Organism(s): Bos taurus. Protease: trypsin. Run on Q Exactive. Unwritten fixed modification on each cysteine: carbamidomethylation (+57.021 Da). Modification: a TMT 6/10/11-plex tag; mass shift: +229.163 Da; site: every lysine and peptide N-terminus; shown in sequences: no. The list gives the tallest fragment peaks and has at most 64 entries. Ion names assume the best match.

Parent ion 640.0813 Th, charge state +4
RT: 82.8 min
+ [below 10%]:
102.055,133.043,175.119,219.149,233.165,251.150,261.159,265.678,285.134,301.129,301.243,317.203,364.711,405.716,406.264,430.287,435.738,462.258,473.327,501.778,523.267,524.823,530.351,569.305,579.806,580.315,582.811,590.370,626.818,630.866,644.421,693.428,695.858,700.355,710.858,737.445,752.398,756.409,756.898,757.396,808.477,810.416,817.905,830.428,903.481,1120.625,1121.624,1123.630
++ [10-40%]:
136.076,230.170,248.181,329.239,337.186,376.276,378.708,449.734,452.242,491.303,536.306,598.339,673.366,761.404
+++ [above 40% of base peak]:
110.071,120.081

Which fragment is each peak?
* 376.276 = y1
* 536.306 = y2
* 673.366 = y3
* 337.186 = y3++
* 405.716 = y4++
* 462.258 = y5++
* 569.305 = y7++
* 626.818 = y8++
* 700.355 = y9++
* 756.898 = y10++
* 830.428 = y11++
* 329.239 = b1
* 598.339 = b4
* 761.404 = b5
* 449.734 = b6++
* 523.267 = b7++
* 579.806 = b8++
* 710.858 = b10++
* 817.905 = b12++
* 301.243 = a1
* 233.165 = internal-FL-CO
* 251.150 = internal-LH
* 261.159 = internal-FL
* 285.134 = internal-HF
* 301.129 = internal-YH
* 110.071 = immonium H
* 120.081 = immonium F
* 133.043 = immonium C(cam)
* 136.076 = immonium Y
* 230.170 = whole tag

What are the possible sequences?
VPGN(+0.98)YHFLFDVDLHHCK (confidence 0.95)

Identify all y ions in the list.
y1, y2, y3, y4, y5, y7, y8, y9, y10 and y11.